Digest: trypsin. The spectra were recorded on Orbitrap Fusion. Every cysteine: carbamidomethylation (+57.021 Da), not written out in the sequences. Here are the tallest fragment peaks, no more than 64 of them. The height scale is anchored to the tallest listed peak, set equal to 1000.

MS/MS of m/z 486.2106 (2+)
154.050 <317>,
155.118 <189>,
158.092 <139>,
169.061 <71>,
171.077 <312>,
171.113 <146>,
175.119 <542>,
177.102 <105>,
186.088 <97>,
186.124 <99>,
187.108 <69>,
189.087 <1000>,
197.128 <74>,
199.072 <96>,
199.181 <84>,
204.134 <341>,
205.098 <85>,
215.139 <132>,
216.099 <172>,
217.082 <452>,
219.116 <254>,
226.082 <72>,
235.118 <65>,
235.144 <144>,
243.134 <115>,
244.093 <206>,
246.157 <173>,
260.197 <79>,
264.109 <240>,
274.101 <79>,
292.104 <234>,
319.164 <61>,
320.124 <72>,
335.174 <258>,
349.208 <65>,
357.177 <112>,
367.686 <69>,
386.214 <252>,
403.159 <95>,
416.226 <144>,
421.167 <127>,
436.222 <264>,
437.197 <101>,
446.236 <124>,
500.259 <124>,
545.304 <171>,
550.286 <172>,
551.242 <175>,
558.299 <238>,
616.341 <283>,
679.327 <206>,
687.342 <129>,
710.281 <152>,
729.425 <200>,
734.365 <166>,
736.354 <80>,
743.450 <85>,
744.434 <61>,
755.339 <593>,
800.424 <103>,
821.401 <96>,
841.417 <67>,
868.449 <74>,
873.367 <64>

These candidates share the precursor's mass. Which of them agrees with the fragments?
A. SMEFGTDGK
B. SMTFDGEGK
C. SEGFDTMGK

C = SEGFDTMGK.

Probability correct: 0.99
Fragment ions:
189.087  a2
755.339  y7
217.082  b2
204.134  y2
436.222  y4
335.174  y3
551.242  y5
421.167  b4
186.124  y2-H2O
199.072  b2-H2O
403.159  b4-H2O
274.101  b3
320.124  int. GFD
187.108  y2-NH3